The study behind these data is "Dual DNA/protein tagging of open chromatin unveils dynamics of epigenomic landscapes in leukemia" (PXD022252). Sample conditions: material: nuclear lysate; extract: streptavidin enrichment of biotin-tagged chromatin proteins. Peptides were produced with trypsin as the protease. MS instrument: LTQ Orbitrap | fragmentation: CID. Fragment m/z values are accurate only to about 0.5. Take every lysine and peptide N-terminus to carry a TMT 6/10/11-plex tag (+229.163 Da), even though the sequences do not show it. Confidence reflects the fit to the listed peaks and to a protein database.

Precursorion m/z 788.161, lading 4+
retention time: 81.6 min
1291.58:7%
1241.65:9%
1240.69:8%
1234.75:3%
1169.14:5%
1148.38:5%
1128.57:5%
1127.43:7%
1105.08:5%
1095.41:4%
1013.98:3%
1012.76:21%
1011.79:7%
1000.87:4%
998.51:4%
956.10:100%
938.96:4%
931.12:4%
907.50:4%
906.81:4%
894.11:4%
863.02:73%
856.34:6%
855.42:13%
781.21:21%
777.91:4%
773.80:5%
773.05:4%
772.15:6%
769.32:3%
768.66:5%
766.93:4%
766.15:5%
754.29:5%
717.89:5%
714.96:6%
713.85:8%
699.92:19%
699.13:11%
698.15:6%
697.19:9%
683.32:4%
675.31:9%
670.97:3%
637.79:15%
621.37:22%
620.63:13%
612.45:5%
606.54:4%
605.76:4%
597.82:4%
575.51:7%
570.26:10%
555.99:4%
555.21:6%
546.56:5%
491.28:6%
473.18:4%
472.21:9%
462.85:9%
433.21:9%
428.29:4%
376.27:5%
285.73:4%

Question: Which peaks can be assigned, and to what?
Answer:
ion	m/z
y1	376.27
y2	433.21
b2	472.21
y3	570.26
y14³⁺	675.31
y4	683.32
b4	697.19
b11²⁺	713.85
b5	754.29
y11²⁺	781.21
b6	855.42
b6 iso1	856.34
b9	1127.43
b9 iso1	1128.57
b10	1240.69

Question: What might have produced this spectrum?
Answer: ELPQGTSGQLWYYGEHLFMLHGK
How sure: very strong

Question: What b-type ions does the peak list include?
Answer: b2, b4, b5, b6, b9, b10 and b11.

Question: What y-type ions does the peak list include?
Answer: y1, y2, y3, y4, y11 and y14.

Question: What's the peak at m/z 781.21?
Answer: m/z 781.21 = y11²⁺; the last 11 residues (YGEHLFMLHGK), charge 2+.

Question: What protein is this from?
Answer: Nucleolar protein 11 (NOL11, Q9H8H0), residues 302 to 324.